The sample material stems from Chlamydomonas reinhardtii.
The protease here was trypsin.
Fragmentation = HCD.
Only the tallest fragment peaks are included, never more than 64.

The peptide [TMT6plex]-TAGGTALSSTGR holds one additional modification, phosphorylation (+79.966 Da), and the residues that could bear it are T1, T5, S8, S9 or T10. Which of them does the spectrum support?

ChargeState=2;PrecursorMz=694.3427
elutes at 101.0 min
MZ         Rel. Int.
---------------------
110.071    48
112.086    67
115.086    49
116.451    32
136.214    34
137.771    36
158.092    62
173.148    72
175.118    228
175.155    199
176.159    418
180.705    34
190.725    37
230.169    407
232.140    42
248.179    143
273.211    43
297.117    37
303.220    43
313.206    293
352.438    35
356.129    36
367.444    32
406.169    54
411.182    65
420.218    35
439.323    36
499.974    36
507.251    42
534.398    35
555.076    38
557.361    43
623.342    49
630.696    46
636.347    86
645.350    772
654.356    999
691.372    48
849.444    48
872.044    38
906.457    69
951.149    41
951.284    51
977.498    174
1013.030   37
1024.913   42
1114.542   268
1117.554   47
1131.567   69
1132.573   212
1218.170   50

With the modification at T1, the peptide reads [TMT6plex]-T[Phospho]AGGTALSSTGR. Agreement with b1 at 411.182, y10 at 906.457 and y11 at 977.498 is found for T1 but not for T5. Supporting ion data: b1 at 411.182, y10 at 906.457 and y11 at 977.498. Fit: T1, not S8. The signal assigned to b1 at 411.182, y10 at 906.457 and y11 at 977.498 is compatible with T1 and not with S9.

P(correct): 0.99
Peak assignments:
- 175.118: y1
- 232.140: y2
- 420.218: y4
- 507.251: y5
- 691.372: y7
- 849.444: y9
- 906.457: y10
- 977.498: y11
- 411.182: b1
- 158.092: y1-NH3
- 645.350: prec-H3PO4++
- 112.086: immonium R-NH3
- 230.169: whole tag